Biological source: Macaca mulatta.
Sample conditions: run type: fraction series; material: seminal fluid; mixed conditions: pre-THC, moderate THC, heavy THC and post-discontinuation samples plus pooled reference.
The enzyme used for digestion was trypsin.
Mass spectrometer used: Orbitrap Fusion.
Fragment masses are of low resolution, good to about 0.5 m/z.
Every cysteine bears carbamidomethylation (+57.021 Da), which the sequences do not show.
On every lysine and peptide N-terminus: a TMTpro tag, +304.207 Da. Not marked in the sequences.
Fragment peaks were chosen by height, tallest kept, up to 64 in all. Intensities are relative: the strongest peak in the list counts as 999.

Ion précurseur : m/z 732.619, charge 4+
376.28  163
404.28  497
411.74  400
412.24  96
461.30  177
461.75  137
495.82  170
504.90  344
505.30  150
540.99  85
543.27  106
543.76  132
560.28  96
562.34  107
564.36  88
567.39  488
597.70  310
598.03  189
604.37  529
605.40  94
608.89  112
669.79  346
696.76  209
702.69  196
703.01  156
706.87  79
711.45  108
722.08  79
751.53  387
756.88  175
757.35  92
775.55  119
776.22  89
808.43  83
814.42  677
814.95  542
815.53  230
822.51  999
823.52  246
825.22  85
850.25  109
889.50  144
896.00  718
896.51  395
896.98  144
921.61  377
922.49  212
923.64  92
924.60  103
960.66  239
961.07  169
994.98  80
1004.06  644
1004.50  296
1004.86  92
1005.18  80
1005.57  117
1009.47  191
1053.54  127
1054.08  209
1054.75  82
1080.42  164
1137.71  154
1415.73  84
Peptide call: ALDFAVSEYN[Deamidated]KASNDMYHSR [very strong]
Molecular formula: C116[13C]14H197N29[15N]4O41S
Monoisotopic mass: 2926.4417 Da
Cleavages seen: 13 of 19
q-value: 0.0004
Protein: Cystatin-C (CST3, O19092)
Position in protein: 52-71
Taxon: Macaca mulatta
Measured neutral mass: 2926.447 Da
Peak identities: 376.28: b1 | 411.74: b5++ | 461.30: a2 or b6++ | 504.90: b7++ or y10+++ | 540.99: y9++ | 562.34: y4 | 597.70: y12+++ | 604.37: b3 | 605.40: b3 iso1 | 669.79: y14+++ | 703.01: y15+++ | 751.53: b4 | 756.88: y10++ | 775.55: y17+++ | 808.43: y6 | 814.42: y11++ | 822.51: b5 | 823.52: b5 iso1 | 896.00: y12++ | 921.61: b6 | 922.49: y7 | 923.64: y7 iso1 | 924.60: b11++ | 1009.47: y8 | 1053.54: y15++ | 1080.42: y9 | 1137.71: b8 | 1415.73: b10